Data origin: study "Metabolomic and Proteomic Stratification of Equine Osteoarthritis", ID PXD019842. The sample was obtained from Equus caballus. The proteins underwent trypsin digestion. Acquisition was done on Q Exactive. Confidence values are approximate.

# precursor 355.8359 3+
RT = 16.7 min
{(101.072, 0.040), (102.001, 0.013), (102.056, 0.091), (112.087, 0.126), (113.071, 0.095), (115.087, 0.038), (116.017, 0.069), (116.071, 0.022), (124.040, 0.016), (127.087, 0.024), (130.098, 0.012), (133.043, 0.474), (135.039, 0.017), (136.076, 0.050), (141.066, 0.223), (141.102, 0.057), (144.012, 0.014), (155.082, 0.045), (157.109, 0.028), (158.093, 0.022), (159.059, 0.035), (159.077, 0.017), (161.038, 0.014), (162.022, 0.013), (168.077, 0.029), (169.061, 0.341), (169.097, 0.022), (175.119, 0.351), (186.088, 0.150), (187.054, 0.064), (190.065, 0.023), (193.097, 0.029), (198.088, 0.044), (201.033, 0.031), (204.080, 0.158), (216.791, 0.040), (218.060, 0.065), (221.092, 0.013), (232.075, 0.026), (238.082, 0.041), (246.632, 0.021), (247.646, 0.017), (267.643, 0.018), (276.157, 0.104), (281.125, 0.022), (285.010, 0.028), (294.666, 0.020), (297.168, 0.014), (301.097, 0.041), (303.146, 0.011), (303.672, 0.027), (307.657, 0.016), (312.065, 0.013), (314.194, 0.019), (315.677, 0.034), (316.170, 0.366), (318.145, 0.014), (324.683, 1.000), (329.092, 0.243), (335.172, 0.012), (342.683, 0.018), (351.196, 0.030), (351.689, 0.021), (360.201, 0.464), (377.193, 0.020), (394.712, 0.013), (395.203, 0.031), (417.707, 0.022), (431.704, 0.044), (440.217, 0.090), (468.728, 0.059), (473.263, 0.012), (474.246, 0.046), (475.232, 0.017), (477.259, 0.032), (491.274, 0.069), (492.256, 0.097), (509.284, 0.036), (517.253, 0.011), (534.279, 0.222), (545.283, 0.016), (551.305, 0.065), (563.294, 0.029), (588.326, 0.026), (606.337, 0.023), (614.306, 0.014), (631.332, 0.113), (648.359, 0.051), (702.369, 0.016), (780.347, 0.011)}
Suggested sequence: EGC[Carbamidomethyl]APGYRR - confident
Monoisotopic mass: 1064.4822 Da; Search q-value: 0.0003; Residues the ladder does not order: Y7-R8
Identified fragments:
102.056	a1
112.087	imm(R-NH3)
127.087	internal PG-CO
133.043	imm(C(cam))
136.076	imm(Y)
141.102	internal AP-CO
155.082	internal PG
157.109	y1-H2O
158.093	y1-NH3
159.077	a2
169.061	b2-H2O
169.097	internal AP
175.119	y1
190.065	internal GC[Carbamidomethyl]-CO
193.097	internal GY-CO
204.080	internal C[Carbamidomethyl]A-CO
218.060	internal GC[Carbamidomethyl]
221.092	internal GY
232.075	internal C[Carbamidomethyl]A
247.646	y3²⁺
267.643	y4-NH3²⁺
276.157	y4²⁺
314.194	y2-NH3
316.170	y5-NH3²⁺
318.145	internal PGY
324.683	y5²⁺
329.092	b3-H2O
351.689	y6-NH3²⁺
360.201	y6²⁺
377.193	internal GYR
431.704	y7-NH3²⁺
440.217	y7²⁺
468.728	y8²⁺
474.246	internal PGYR
477.259	y3-NH3
534.279	y4-NH3
551.305	y4
631.332	y5-NH3
648.359	y5
702.369	y6-NH3